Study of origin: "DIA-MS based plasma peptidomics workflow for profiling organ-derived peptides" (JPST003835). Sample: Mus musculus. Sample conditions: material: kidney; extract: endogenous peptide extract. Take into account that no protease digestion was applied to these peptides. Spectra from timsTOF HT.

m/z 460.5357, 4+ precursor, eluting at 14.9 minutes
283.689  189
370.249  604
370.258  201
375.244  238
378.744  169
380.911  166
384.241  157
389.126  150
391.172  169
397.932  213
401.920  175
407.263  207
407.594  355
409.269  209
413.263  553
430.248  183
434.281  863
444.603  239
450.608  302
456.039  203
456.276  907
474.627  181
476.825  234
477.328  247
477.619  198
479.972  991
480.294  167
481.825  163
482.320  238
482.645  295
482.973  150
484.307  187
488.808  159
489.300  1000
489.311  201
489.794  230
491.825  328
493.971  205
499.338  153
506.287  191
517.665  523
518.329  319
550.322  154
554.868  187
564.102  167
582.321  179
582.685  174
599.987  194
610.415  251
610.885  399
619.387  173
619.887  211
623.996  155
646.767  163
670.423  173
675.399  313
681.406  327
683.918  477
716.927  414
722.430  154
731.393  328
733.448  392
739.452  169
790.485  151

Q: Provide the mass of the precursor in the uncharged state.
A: Taking the proton mass 1.00728 off the m/z and then multiplying by 4 gives 1838.114 Da.

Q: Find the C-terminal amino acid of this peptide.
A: Lysine, K.

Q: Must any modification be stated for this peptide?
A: No, none.

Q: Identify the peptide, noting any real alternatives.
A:
  RRLLAEKLKEEVINK (confidence 0.99)

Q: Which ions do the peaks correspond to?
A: 731.393: y6 | 430.248: y7++ +K | 610.415: b5 | 739.452: b6 +E | 434.281: b7++ +K | 554.868: b9++ +LK | 370.249: b9+++ | 619.387: b10++ +E | 413.263: b10+++ | 683.918: b11++ +E | 456.276: b11+++ | 733.448: b12++ +V | 489.300: b12+++ | 409.269: b3-NH3 | 722.430: b6-NH3 | 675.399: b11-NH3++ | 619.887: b10++ iso1

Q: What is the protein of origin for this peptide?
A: Cilia- and flagella-associated protein 36 (Cfap36, Q8C6E0), residues 329 to 343.

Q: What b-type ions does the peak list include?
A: b5, b6, b7, b9, b10, b11 and b12.

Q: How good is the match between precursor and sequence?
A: The computed m/z is 460.5348; the error is therefore +1.9 ppm.